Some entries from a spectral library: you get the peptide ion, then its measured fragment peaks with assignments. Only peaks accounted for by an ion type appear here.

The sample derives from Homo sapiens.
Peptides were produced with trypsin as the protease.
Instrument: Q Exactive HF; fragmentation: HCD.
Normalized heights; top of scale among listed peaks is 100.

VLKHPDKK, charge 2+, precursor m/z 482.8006
70.066; 12 (imm P)
72.081; 42 (imm V)
84.081; 47 (imm K-NH3)
86.097; 46 (imm L/I)
101.108; 6 (imm K)
110.072; 9 (imm H)
129.102; 100 (y1-H2O)
130.087; 7 (y1-NH3)
147.113; 21 (y1)
185.165; 90 (a2)
213.160; 35 (b2)
235.119; 4 (int(HP))
242.187; 8 (int(LK))
257.197; 6 (y2-H2O)
275.208; 32 (y2)
350.146; 5 (int(HPD))
390.237; 5 (y3)
460.305; 24 (b4-H2O)
461.283; 6 (b4-NH3)
469.278; 6 (y4-H2O)
478.308; 6 (b4)
487.285; 38 (y4)
606.335; 16 (y5-H2O)
624.347; 25 (y5)
690.394; 18 (b6)
P(correct): 0.99

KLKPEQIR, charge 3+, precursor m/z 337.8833
84.045; 11 (imm E-H2O)
84.081; 100 (imm K-NH3)
86.097; 57 (imm L/I)
101.071; 5 (imm Q)
102.055; 5 (imm E)
112.087; 3 (imm R-NH3)
158.092; 7 (y1-NH3)
175.119; 37 (y1)
242.187; 4 (b2)
288.204; 6 (y2)
321.683; 9 (y5^2)
332.208; 23 (prec-NH3^3)
385.728; 6 (y6^2)
399.236; 3 (y3-NH3)
416.258; 8 (y3)
545.303; 3 (y4)
625.329; 4 (y5-NH3)
642.356; 46 (y5)
P(correct): 0.99

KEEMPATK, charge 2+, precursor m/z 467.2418
70.066; 44 (imm P)
74.061; 17 (imm T)
84.044; 13 (imm E-H2O)
84.081; 100 (imm K-NH3)
101.107; 9 (a1)
102.055; 10 (imm E)
129.103; 92 (y1-H2O)
130.086; 19 (y1-NH3)
147.113; 35 (y1)
240.134; 9 (b2-H2O)
248.159; 10 (y2)
416.250; 20 (y4)
458.727; 19 (prec-NH3^2)
547.283; 9 (y5)
676.320; 9 (y6)
787.359; 6 (b7)
805.377; 18 (y7)
P(correct): 0.99